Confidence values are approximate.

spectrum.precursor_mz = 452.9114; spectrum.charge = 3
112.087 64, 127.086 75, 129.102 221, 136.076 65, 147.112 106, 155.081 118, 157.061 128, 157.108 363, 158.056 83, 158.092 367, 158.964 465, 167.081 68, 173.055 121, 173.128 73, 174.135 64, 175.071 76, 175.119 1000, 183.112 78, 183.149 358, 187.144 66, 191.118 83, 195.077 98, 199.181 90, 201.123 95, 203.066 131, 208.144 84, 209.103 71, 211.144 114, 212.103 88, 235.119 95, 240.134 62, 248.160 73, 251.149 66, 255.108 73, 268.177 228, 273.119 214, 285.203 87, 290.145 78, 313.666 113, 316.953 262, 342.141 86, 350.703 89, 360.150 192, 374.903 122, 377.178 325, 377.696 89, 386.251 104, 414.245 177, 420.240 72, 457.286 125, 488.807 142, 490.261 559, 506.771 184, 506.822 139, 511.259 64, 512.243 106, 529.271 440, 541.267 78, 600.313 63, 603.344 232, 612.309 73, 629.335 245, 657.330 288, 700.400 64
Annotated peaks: y1 +R (175.119), y2 +D (290.145), y3 +S (377.178), y4 +L (490.261), y5 +I (603.344), y6 +P (700.400), y6(2+) (350.703), b2 +RK (285.203), b3 +E (414.245), b4 +D (529.271), b5 +A (600.313), b6 +G (657.330), b7(2+) +P (377.696), y1-18 (157.108), y1-17 (158.092), y2-17 (273.119), y3-17 (360.150), b2-17 (268.177), b4-18 (511.259), b4-17 (512.243), a3 (386.251), a6 (629.335), GP-28 internal (127.086), GP internal (155.081), LS-28 internal (173.128), SD-28 internal (175.071), LS-18 internal (183.112), PI-28 internal (183.149), LS internal (201.123), SD internal (203.066), PI internal (211.144), immonium R-17 (112.087)
Top hit: RKEDAGPILSDR [99%]
Modified residues: none
Chemical formula: C56H97N19O20
Calculated monoisotopic mass: 1355.7157 Da
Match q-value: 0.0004
Organism: Mytilus galloprovincialis
Order not shown by the fragments: R1-K2

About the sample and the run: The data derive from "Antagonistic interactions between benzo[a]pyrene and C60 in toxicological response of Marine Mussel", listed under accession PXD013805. Sample organism: Mytilus galloprovincialis. Recorded for this sample: material: digestive gland. Enzyme used for proteolysis: trypsin. The peptides were measured on LTQ Orbitrap Velos.